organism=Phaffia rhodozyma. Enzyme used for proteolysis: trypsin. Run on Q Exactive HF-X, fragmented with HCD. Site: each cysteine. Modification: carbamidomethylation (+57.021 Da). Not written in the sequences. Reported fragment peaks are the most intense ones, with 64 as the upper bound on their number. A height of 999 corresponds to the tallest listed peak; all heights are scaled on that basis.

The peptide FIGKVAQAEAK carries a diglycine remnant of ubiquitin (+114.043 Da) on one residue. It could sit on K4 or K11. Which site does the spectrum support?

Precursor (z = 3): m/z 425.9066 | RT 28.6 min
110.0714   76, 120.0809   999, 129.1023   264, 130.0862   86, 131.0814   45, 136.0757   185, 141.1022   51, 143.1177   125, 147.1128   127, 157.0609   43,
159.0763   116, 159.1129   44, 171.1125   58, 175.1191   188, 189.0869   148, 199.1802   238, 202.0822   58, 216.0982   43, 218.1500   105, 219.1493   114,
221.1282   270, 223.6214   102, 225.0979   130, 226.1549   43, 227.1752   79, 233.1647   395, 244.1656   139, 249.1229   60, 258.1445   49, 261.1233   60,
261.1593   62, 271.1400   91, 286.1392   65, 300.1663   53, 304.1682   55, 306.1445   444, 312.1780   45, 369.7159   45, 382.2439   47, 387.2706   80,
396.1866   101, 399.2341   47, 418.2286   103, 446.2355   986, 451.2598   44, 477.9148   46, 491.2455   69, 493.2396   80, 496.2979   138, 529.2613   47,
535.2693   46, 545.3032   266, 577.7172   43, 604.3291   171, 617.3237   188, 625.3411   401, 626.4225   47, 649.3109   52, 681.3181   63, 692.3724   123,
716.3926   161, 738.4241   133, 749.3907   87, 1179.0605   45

Site: K4. Peptide: FIGK(+114.04)VAQAEAK. Fits K4, not K11: y1 at 147.1128, y6 at 617.3237 and y7 at 716.3926.

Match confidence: 99%
Marked peaks: imm F 120.0809, a2 233.1647, y1-H2O 129.1023, y6 617.3237, y7 716.3926, y1 147.1128, y2 218.1500, y4 418.2286, int(AQA) 271.1400, y1-NH3 130.0862, b2 261.1593, b3-H2O 300.1663, y5-NH3 529.2613, int(GK(+114.04)V) 399.2341